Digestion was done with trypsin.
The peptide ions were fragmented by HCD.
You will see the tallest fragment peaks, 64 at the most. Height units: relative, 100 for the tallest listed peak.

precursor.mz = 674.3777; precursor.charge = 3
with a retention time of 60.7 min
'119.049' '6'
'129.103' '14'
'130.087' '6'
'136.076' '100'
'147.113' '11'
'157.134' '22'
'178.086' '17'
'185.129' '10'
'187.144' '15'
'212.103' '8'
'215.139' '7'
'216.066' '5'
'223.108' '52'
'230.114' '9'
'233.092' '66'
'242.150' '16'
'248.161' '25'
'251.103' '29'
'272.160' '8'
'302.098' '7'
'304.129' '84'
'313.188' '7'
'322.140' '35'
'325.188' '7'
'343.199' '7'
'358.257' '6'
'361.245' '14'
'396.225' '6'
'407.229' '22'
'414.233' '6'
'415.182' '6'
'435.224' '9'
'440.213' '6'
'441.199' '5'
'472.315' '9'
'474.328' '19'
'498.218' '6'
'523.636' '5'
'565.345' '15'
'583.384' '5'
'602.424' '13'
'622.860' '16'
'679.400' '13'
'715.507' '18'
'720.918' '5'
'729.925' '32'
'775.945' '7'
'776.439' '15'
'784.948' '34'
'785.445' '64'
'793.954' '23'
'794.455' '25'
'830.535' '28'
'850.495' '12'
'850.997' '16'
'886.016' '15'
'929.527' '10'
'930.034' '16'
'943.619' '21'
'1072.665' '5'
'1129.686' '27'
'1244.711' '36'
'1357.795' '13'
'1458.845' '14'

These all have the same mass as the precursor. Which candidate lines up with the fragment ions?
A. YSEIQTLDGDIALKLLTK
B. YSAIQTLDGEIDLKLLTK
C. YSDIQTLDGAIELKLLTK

Final answer: B, YSAIQTLDGEIDLKLLTK. Per candidate, the matched b and y ions number 10 for A, 26 for B and 10 for C.

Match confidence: 99%
Peak annotations: 136.076 (immonium Y) | 304.129 (b3-18) | 233.092 (b2-18) | 785.445 (y14-17^2) | 223.108 (a2) | 1244.711 (y11) | 322.140 (b3) | 784.948 (y14-18^2) | 729.925 (y13^2) | 251.103 (b2) | 830.535 (y7) | 1129.686 (y10) | 248.161 (y2) | 794.455 (y14^2 M+1) | 793.954 (y14^2) | 407.229 (a4) | 157.134 (AI-28 internal) | 943.619 (y8) | 474.328 (y4) | 715.507 (y6) | 622.860 (y11^2) | 930.034 (y17^2 M+1) | 242.150 (IQ internal) | 850.997 (y15^2 M+1) | 565.345 (y10^2) | 886.016 (y16^2) | 187.144 (TL-28 internal) | 361.245 (y3) | 129.103 (y1-18) | 1458.845 (y13) | 1357.795 (y12) | 602.424 (y5) | 679.400 (y12^2) | 850.495 (y15^2) | 147.113 (y1) | 929.527 (y17^2) | 185.129 (AI internal) | 472.315 (y8^2) | 230.114 (QT internal) | 435.224 (b4) | 212.103 (QT-18 internal) | 272.160 (SAI internal) | 343.199 (IQT internal) | 302.098 (DGE internal) | 325.188 (IQT-18 internal) | 313.188 (AIQ internal) | 215.139 (TL internal) | 130.087 (y1-17) | 414.233 (AIQT internal) | 415.182 (LDGE internal) | 358.257 (y6^2) | 720.918 (y13-18^2) | 1072.665 (y9)